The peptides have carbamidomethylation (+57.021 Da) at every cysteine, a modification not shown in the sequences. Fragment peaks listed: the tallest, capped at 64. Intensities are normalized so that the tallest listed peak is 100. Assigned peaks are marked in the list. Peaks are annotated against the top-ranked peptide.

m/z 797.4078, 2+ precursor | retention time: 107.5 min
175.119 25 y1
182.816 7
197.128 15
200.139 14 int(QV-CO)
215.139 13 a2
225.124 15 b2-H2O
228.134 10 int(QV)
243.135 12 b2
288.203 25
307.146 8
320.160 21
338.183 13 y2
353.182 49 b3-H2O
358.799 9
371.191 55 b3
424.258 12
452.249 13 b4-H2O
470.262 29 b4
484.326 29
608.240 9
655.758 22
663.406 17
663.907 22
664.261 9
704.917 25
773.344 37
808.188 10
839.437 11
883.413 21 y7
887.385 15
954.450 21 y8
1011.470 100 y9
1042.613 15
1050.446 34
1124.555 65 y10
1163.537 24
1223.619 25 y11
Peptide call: EIQVIGATTVDEYR
Match probability: 0.99
Competing matches: n/a
Modified residues: none
Elemental formula: C69H112N18O25
Calculated mass: 1592.8046 Da
Precursor mass error: -2.2 ppm
Cleavages seen: 8 of 13
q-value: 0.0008
Protein's organism: Aquifex aeolicus
Precursor neutral mass: 1592.801 Da
Cleavage: one end was not made by the enzyme
Stretches of unproven order: E1-I2, T8-E12

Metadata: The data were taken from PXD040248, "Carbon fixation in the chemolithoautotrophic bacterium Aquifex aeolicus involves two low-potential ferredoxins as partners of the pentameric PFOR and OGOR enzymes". Source species: Aquifex aeolicus. Recorded for this sample: strain: VF5; material: cells; medium: SME mineral medium with thiosulfate under H2/CO2; time: late exponential phase; extract: total protein extract (5% SDS), S-Trap digestion. The peptides come from proteins digested with trypsin. Instrument = Q Exactive; fragmentation = HCD.